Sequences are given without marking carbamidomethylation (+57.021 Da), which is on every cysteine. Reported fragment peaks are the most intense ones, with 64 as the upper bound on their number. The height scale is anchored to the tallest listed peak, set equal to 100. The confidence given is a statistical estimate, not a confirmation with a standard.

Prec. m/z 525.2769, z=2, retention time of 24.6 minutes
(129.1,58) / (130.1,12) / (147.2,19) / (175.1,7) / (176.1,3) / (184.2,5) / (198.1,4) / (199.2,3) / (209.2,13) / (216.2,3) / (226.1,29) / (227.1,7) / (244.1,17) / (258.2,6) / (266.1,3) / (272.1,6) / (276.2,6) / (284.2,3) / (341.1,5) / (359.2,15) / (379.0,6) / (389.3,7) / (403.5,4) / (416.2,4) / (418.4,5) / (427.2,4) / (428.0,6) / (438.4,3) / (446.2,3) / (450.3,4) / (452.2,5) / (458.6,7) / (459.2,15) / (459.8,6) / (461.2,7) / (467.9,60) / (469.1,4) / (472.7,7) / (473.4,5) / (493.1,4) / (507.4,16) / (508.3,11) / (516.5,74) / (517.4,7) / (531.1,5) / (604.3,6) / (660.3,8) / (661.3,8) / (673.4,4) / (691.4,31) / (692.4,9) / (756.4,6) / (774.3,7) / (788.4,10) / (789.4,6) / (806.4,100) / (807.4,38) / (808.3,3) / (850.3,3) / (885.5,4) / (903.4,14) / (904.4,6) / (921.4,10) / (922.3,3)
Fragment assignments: y7 at 806.4 | parent-H2O++ at 516.5 | y8++ at 467.9 | y1-H2O at 129.1 | y7 M+1 at 807.4 | y6 at 691.4 | b2-H2O at 226.1 | y1 at 147.2 | b2 at 244.1 | b3 at 359.2 | b8 at 903.4 | y7-H2O at 788.4 | y6 M+1 at 692.4 | b7 at 774.3 | y3 at 389.3 | y2 at 276.2 | y2-H2O at 258.2 | b8 M+1 at 904.4 | b7-H2O at 756.4 | y5 at 604.3 | b3-H2O at 341.1 | y6-H2O at 673.4 | b8-H2O at 885.5 | b4 at 446.2 | a2 at 216.2
Sequence: DKDSSKLEK
Confidence: 99%
Mods: none | Precursor error: -0.8 ppm | Share of listed intensity explained: 69% | Bonds covered: 7 of 8 | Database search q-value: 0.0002 | Taxon: Mus musculus | Measured neutral mass: 1048.539 Da | Order not shown by the fragments: S5-K6

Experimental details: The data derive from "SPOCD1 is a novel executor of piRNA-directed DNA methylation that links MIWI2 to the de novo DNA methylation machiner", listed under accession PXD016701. Sample source (organism): Mus musculus. The study asks how the piRNA-guided protein MIWI2 directs de novo DNA methylation of young transposable elements in male foetal germ cells. Anti-HA affinity purifications from foetal testes of mice carrying HA-tagged SPOCD1 were compared with the same purification from wild-type testes to find SPOCD1-associated proteins, with lysates treated with benzonase. Cleavage enzyme: trypsin. Spectra were recorded on Orbitrap Fusion Lumos using HCD fragmentation. MS2 resolution: low (0.5 m/z tolerance).